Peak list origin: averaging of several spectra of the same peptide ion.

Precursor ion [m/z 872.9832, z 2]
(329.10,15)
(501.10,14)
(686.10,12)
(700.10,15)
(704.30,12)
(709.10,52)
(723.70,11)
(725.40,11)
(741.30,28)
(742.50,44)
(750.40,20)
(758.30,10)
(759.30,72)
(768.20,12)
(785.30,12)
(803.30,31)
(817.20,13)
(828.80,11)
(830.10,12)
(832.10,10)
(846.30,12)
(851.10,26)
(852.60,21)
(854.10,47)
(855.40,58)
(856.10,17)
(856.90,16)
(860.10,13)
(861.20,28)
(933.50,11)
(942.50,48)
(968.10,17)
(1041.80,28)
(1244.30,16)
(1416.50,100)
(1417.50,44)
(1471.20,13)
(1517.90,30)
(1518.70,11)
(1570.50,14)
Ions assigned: y4 at 501.10, y6 at 742.50, y7 at 855.40, y8 at 942.50, y9 at 1041.80, y12 at 1416.50, y12^2 at 709.10, y13 at 1517.90, y13^2 at 759.30, b3 at 329.10, b6 at 704.30, b7 at 803.30, y6-NH3 at 725.40, y13-H2O^2 at 750.40, b6-H2O at 686.10, b7-H2O at 785.30, y12 M+1 at 1417.50
Leading candidate: NITPDYVSLLQNLVR
Conf.: very strong
Also possible: none
Calculated monoisotopic mass: 1743.9519 Da
Explained intensity: 61%
Organism: Schizosaccharomyces pombe

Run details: Sample organism: Schizosaccharomyces pombe. Tandem mass spectra were obtained by CID. Low-resolution MS/MS; allow 0.5 m/z on fragment masses.